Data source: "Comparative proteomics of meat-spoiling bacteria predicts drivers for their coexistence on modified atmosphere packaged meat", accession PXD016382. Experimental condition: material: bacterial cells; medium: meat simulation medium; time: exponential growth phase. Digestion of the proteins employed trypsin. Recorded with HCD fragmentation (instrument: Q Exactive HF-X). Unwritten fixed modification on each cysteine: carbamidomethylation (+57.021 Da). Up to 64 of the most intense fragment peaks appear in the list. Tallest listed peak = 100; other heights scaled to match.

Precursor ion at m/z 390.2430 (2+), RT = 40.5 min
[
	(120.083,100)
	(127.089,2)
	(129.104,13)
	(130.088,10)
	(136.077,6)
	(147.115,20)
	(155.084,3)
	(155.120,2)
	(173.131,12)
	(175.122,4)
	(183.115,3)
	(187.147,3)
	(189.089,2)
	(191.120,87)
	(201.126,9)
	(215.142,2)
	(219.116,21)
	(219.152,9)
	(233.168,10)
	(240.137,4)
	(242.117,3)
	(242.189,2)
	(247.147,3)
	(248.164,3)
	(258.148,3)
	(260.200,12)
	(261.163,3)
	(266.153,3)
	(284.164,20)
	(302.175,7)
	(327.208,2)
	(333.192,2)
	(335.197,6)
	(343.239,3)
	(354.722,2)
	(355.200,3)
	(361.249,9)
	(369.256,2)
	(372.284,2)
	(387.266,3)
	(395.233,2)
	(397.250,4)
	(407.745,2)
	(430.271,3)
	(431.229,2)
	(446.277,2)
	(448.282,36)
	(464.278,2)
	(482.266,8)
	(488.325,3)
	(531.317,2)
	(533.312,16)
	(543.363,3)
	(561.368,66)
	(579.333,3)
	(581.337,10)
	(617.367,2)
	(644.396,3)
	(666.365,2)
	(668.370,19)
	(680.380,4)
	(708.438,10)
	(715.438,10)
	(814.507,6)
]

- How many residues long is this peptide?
  The peptide has 7 residues.

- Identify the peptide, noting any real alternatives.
  AFISTIK, 99%

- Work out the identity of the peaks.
  147.12 is y1+, 260.20 is y2+, 361.25 is y3+, 448.28 is y4+, 561.37 is y5+, 708.44 is y6+, 354.72 is y6++, 219.12 is b2+, 129.10 is y1-H2O+, 130.09 is y1-NH3+, 242.19 is y2-H2O+, 343.24 is y3-H2O+, 430.27 is y4-H2O+, 191.12 is a2+, 173.13 is internal IS-CO, 183.12 is internal IS-H2O, 187.15 is internal TI-CO, 189.09 is internal ST, 201.13 is internal IS, 215.14 is internal TI, 233.17 is internal FI-CO, 261.16 is internal FI, 284.16 is internal IST-H2O, 302.18 is internal IST, 120.08 is imm(F)

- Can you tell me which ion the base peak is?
  The peak at m/z 120.083 is assigned to imm(F), which represents the immonium ion of phenylalanine.

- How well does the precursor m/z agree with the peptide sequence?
  That is an error of +16.1 ppm, since the calculated m/z is 390.2367.